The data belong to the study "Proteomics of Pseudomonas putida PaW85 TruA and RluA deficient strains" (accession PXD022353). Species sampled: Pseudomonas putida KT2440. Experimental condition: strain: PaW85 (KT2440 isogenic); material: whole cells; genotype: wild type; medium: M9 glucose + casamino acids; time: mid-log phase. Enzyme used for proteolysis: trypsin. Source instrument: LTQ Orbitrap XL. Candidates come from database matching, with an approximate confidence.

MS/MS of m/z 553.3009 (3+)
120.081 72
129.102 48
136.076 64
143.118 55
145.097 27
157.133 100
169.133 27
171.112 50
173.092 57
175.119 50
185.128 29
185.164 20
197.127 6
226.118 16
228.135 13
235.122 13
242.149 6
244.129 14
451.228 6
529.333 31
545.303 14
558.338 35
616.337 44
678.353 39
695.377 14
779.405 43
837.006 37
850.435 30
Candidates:
  QEPQLVLAYAEQLR - 90%
Molecular formula: C74H120N20O23 | Mass error: -1.6 ppm | Bond coverage: 6 of 13 | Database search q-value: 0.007 | Neutral mass: 1656.881 Da | Order taken from the database: Q1-V6, E11-L13
Peak annotations: {"136.08": "imm(Y)", "175.12": "y1", "616.34": "y5", "779.41": "y6", "678.35": "b6-17", "850.44": "y7", "545.30": "y4", "695.38": "b6"}